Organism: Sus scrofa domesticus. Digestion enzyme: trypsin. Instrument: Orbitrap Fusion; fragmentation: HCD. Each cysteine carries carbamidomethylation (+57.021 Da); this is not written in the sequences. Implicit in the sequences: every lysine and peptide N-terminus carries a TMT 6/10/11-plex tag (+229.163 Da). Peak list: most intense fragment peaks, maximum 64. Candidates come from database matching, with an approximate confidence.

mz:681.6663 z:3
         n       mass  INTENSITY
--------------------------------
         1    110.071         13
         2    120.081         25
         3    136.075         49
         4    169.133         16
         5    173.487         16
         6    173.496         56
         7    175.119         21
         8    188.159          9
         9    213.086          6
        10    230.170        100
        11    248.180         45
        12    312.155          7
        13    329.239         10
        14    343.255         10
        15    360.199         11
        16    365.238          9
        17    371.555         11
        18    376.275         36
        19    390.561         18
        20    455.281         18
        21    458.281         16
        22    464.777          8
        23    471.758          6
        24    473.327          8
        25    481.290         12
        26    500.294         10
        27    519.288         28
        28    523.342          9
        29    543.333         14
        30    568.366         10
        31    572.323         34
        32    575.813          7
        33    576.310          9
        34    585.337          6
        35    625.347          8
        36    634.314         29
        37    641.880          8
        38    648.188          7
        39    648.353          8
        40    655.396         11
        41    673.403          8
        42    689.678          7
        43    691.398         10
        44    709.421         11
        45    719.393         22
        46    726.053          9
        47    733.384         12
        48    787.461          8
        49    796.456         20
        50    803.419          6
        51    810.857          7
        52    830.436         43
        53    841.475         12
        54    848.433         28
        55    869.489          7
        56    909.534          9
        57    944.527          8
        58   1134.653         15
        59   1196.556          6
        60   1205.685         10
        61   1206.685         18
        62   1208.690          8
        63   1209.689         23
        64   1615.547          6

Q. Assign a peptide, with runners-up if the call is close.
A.
* IDNFEYSDPVDGSISR (0.99)

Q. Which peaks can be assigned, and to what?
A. 175.12 y1, 519.29 y5, 634.31 y6, 733.38 y7, 830.44 y8, 343.26 b1, 458.28 b2, 572.32 b3, 719.39 b4, 848.43 b5, 691.40 a4, 312.16 internal DPV, 120.08 F immonium, 136.08 Y immonium, 230.17 intact tag